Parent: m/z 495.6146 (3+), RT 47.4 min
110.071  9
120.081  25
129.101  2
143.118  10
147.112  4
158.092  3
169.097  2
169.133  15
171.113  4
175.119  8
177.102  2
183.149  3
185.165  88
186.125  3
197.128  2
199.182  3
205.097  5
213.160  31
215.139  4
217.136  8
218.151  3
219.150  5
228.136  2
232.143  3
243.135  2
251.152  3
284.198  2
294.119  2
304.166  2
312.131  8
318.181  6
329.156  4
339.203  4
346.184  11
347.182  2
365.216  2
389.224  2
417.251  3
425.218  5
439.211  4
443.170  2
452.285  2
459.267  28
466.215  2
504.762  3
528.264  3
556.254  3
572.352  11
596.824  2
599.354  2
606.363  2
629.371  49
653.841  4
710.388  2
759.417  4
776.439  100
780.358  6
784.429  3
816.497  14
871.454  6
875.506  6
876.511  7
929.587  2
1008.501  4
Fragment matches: 120.081 -> immonium F | 816.497 -> y7 | 110.071 -> immonium H | 217.136 -> a2 | 147.112 -> y1 | 556.254 -> b5 | 218.151 -> y2 | 129.101 -> y1-H2O | 304.166 -> a3 | 365.216 -> y3 | 929.587 -> y8 | 606.363 -> y5
Rank 1: LMSSHLPIQLFAK, 90%
Modified residues: none
Calculated monoisotopic mass: 1483.8221 Da
Bonds covered: 6 of 12

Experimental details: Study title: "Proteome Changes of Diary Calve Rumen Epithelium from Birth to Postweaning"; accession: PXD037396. Species sampled: Bos taurus. Sample details: strain: Holstein; material: rumen epithelium. The sample was digested using trypsin. Fragment spectra were generated by HCD and measured on Q Exactive HF.